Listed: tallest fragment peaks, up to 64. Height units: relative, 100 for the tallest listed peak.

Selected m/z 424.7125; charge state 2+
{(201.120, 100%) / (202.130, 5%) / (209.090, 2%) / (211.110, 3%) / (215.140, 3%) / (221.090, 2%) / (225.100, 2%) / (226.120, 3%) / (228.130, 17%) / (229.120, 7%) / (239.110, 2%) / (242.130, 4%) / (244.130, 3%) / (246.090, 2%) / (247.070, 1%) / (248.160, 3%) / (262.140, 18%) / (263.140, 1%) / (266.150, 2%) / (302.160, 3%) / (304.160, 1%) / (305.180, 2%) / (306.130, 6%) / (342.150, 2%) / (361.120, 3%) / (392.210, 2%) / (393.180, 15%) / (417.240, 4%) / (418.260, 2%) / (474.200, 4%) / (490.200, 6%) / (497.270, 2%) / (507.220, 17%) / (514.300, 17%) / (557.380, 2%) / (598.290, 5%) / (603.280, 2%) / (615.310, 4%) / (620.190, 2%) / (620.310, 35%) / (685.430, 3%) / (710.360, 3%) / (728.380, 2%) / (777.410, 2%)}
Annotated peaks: y2 +DK (262.14), y3 +M (393.18), y4 +N (507.22), y5 +L (620.31), b2 +DI (229.12), y2-H2O (244.13), y4-NH3 (490.20), y5-NH3 (603.28), b2-H2O (211.11), a2 (201.12), int(NM) (246.09), int(NMD) (361.12), int(LNMD) (474.20)
ID: DILNMDK
P(correct): 95%
Modified residues: none; Theoretical neutral mass: 847.4110 Da; Mass error: -0.6 ppm; Source protein: Carbamoyl-phosphate synthase [ammonia], mitochondrial (Cps1, P07756); Position in protein: 883-889; Protein's organism: Rattus norvegicus

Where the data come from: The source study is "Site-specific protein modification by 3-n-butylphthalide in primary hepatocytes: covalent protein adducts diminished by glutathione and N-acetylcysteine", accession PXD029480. Sample origin: Rattus norvegicus. The digesting enzyme was trypsin. Tandem mass spectra were obtained on Q Exactive HF-X.